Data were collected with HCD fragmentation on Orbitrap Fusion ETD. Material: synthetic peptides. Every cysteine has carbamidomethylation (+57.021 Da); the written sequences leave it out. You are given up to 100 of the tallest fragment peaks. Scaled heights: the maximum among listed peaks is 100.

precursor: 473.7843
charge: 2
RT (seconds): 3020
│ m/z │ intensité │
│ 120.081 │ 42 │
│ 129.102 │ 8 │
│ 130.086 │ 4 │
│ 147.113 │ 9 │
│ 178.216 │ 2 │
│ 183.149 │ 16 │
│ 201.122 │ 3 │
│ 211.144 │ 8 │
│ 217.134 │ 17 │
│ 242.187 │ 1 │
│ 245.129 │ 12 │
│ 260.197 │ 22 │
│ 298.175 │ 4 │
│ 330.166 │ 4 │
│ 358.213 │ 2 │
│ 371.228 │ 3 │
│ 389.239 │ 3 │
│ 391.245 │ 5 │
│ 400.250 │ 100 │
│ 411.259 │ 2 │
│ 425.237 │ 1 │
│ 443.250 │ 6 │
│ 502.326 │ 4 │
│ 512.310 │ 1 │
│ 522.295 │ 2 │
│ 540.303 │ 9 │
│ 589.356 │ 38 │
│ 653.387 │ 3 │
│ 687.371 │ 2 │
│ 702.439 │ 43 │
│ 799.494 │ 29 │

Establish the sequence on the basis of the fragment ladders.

The 2+ precursor at m/z 473.7843 corresponds to a neutral mass of 945.554 Da.

Starting from water plus a proton (19.018), the y series reads from the C-terminus:
y1 147.113: +128.095 = K
y2 260.197: +113.084 = L/I
y3 389.239: +129.042 = E
y4 502.326: +113.087 = L/I
y5 589.356: +87.030 = S
y6 702.439: +113.083 = L/I
y7 799.494: +97.055 = P
Between the last y ion and the whole peptide (MH+): 147.07 = F

For the b series, read from the N-terminus and start from a proton (1.007):
b2 245.129: +244.122 = a gap consistent with F + P, or L/I + M
b3 358.213: +113.084 = L/I
b(n) 687.371: +329.158 = a stretch of undetermined residues
Gap between the last b ion and the whole peptide (MH+, less water): 241.18 = a gap consistent with K + L/I

The matched peptide is FPLSLELK, calculated mass 945.554 Da. The ladders do not distinguish L from I.

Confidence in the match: 99%
Peak labels:
120.081,Imm-F
129.102,y(1)-18
130.086,y(1)-17
147.113,y(1)
183.149,int. PL-28
201.122,int. LS
211.144,int. PL
217.134,a(2)
242.187,y(2)-18
245.129,b(2)
260.197,y(2)
298.175,int. PLS
330.166,int. SLE
358.213,b(3)
371.228,y(3)-18
389.239,y(3)
391.245,y(7)-18(2+)
400.250,y(7)(2+)
411.259,int. PLSL
443.250,int. LSLE
502.326,y(4)
540.303,int. PLSLE
589.356,y(5)
653.387,int. PLSLEL
687.371,b(6)
702.439,y(6)
799.494,y(7)